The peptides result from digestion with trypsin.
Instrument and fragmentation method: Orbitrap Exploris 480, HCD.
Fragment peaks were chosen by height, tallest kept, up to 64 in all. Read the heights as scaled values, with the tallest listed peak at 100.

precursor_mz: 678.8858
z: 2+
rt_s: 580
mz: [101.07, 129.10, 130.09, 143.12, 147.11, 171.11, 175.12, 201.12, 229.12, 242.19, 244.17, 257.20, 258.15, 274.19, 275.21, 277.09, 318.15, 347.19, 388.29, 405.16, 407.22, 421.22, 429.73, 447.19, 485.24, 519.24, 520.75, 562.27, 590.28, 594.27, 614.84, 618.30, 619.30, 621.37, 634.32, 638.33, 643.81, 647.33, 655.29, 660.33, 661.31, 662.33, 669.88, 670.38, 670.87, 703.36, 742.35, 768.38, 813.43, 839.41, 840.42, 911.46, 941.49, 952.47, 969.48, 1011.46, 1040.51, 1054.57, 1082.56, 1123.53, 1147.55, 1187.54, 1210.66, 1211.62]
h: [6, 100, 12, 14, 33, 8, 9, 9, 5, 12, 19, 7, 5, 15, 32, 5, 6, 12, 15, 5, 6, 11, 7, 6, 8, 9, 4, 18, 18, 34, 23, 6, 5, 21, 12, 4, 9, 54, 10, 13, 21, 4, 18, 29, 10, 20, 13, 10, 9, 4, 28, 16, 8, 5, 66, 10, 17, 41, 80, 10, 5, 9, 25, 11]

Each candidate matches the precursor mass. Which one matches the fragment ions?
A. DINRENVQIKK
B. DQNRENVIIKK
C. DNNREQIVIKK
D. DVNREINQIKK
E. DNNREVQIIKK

It's A: DINRENVQIKK. Looking at matched b and y ions, we get 11 for A, 8 for B, 8 for C, 9 for D and 8 for E.

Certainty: 0.99
Ions assigned:
mz,ion
101.07,immonium Q
129.10,y1-H2O
130.09,y1-NH3
147.11,y1
201.12,a2
229.12,b2
257.20,y2-H2O
275.21,y2
388.29,y3
421.22,b7^2
485.24,b8^2
621.37,y10^2
669.88,precursor-H2O^2
670.38,precursor-NH3^2
742.35,b6
941.49,a8
969.48,b8
1054.57,a9
1082.56,b9
1210.66,b10
Likely co-fragmented peptide: AVM(ox)EAHLAGDAEK, 2+, precursor 679.33. Ions: b2 171.11, b3 318.15, y3 347.19, b4 447.19, y5 519.24, y6 590.28, b6 655.29, y7 703.36, b7 768.38, b8 839.41, y8 840.42, y9 911.46, b10 1011.46, y10 1040.51, y11 1187.54